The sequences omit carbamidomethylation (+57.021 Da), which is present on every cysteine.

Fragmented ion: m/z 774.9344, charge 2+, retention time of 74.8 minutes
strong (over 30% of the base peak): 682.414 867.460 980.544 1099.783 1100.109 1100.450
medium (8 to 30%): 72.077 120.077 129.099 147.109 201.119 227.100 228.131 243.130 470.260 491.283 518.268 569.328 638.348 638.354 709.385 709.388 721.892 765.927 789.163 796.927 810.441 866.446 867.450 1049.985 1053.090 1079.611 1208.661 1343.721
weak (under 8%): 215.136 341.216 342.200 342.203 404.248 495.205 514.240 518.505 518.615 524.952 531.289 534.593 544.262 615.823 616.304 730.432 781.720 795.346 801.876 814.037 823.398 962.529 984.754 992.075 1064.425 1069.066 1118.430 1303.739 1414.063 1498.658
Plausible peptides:
#1 GAVLEVLGTAFSSGIK (confidence 0.99)
Elemental formula: C70H117N17O22
Matched intensity: 41%
Bond coverage: 10 of 15
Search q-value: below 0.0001
Species: Cuniculiplasma divulgatum
Precursor neutral mass: 1547.854 Da
Residues the ladder does not order: G1-V3, S13-K16
Annotated peaks: b3+ = 228.131; b4+ = 341.216; VLE internal = 342.203; y4+ = 404.248; b5+ = 470.260; y5+ = 491.283; b6+ = 569.328; y6+ = 638.348; b7+ = 682.414; y7+ = 709.388; precursor-H2O++ = 765.927; y8+ = 810.441; y9+ = 867.460; y10-H2O+ = 962.529; y10+ = 980.544; y11+ = 1079.611; y12+ = 1208.661; y13-H2O+ = 1303.739

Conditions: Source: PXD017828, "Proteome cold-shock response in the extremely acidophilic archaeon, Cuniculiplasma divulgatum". Material from Cuniculiplasma divulgatum was analysed. Recorded for this sample: strain: S5 (JCM 30642T); material: cells; medium: modified DSMZ medium 88. Proteolytic enzyme: trypsin.